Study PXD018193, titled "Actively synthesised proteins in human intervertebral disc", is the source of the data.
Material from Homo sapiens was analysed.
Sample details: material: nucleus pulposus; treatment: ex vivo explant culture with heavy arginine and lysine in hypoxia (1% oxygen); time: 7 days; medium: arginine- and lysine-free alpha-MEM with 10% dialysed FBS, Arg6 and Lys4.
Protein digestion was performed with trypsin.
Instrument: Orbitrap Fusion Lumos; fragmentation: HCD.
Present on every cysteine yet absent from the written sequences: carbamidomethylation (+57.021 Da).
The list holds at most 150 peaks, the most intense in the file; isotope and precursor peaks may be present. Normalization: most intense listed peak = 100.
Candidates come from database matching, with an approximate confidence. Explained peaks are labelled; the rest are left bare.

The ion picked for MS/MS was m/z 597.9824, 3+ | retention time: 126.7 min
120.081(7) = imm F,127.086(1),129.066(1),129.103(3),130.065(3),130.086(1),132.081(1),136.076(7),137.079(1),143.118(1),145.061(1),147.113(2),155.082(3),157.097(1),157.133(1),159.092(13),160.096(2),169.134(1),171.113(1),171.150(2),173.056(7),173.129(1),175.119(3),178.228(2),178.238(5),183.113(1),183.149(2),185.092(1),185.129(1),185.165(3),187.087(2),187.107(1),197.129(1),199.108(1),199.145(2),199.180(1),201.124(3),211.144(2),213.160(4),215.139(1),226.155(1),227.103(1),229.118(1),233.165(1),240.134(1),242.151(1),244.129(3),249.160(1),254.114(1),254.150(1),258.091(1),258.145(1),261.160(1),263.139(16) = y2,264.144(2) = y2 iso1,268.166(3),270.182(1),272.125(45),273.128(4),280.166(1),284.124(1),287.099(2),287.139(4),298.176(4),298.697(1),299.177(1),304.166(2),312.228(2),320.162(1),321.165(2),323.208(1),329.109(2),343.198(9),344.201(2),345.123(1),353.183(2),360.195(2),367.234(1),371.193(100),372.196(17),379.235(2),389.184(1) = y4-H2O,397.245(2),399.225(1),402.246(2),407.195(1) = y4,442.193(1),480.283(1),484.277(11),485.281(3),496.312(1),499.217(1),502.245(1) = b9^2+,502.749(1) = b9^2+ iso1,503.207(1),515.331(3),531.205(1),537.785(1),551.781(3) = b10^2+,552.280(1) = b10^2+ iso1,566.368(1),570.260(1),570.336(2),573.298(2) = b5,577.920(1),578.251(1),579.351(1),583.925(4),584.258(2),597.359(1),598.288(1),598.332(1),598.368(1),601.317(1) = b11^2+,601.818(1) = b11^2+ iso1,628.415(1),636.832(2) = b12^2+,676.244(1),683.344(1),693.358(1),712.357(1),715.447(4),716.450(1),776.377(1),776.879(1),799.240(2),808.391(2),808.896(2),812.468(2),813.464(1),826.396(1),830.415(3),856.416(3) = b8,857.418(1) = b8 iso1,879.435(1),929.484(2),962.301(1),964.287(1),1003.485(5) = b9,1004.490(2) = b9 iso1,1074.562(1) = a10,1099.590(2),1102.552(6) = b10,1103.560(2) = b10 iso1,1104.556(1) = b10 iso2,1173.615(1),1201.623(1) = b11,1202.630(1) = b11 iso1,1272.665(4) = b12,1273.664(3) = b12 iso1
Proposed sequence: SSELRPGEFVVAIGSPF
Confidence: probable
Alternative assignments: n/a
Modifications: none
Molecular formula: C82H126N20O25
Theoretical neutral mass: 1790.9203 Da
Matched intensity: 15%
Bond coverage: 8 of 16
Source protein: Serine protease HTRA1 (HTRA1, Q92743)
Species: Homo sapiens
Residues whose order the peaks leave open: S1-R5, P6-E8, G14-S15, P16-F17